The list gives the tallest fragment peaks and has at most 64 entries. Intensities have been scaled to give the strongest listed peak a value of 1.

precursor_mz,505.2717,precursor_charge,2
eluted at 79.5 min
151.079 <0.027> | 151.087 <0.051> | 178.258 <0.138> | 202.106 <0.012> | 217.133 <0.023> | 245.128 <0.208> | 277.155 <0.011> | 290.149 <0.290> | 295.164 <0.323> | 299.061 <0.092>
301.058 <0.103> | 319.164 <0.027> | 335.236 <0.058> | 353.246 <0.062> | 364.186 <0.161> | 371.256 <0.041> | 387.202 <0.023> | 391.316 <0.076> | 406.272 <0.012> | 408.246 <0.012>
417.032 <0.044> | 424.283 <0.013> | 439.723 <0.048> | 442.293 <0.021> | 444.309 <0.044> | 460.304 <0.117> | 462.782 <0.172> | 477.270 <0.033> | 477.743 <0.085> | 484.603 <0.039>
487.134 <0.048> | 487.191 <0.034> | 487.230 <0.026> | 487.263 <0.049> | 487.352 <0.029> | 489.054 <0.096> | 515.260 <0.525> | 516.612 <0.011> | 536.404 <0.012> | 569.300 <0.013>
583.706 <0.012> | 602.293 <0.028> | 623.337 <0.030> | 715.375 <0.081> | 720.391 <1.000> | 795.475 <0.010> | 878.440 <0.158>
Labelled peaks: y2 +YL = 295.164, y3 +L = 408.246, y6 +GAS = 623.337, y7 +P = 720.391, b3 +AAF = 290.149, b4 +P = 387.202, b6 +GA = 515.260, b7 +S = 602.293, b8 +L = 715.375, b9 +Y = 878.440, y2-H2O = 277.155, y4-H2O = 477.270, a6 = 487.263, internal-FP-CO = 217.133, internal-FP = 245.128, internal-SLY = 364.186
ID: AAFPGASLYL [very high, 99%]
Modified residues: none | Calculated mass: 1008.5280 Da | Mass error: +0.8 ppm | Matched intensity: 65% | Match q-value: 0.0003 | Source protein: DAZ-associated protein 2 (DAZAP2, Q15038) | Measured neutral mass: 1008.529 Da | Order not fixed by the main ion series: A1-F3, G5-A6

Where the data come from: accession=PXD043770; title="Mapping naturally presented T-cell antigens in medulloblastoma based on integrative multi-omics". The sample under study is from Homo sapiens. Digestion enzyme: none used. For these measurements the instrument was Orbitrap Fusion Lumos and fragmentation was done by CID.